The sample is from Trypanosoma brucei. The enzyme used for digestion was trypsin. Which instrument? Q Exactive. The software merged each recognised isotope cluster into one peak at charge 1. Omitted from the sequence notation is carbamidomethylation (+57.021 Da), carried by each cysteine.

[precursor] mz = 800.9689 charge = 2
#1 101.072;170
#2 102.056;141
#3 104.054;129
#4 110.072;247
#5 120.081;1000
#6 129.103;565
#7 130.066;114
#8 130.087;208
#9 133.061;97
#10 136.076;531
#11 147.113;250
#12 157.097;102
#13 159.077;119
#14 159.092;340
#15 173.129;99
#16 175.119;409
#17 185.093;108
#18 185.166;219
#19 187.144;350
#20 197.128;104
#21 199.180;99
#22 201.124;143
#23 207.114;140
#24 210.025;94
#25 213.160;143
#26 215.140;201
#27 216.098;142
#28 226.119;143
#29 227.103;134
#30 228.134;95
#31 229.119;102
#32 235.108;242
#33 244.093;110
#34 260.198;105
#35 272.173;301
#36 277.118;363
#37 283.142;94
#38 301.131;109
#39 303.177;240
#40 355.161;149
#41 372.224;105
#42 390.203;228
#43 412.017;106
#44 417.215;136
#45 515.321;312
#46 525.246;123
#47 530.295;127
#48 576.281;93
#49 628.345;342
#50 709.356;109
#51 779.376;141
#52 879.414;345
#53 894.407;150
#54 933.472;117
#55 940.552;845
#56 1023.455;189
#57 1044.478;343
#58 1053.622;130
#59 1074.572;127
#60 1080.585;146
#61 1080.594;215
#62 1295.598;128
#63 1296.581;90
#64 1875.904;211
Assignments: y1 +K = 147.11; y5 = 515.32; y9 = 940.55; y10 +L = 1053.62; b2 +AY = 235.11; y1-18 = 129.10; y1-17 = 130.09; y2-17 = 201.12; b4-18 = 417.22; b5-18 = 530.30; a2 = 207.11; imm. Q = 101.07; imm. Y = 136.08
Interpretation: AYVTLLPSLQPSIAK, good, 90%
Modified residues: none; Intensity explained: 29%; Backbone bonds with an ion: 5 of 14; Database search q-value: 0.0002; Source protein: Exocyst complex component EXOC2/Sec5 N-terminal domain-containing protein (Tb07.26A24.900, Q57X65); Residues: 941-955; Organism: Trypanosoma brucei; Observed mass: 1599.923 Da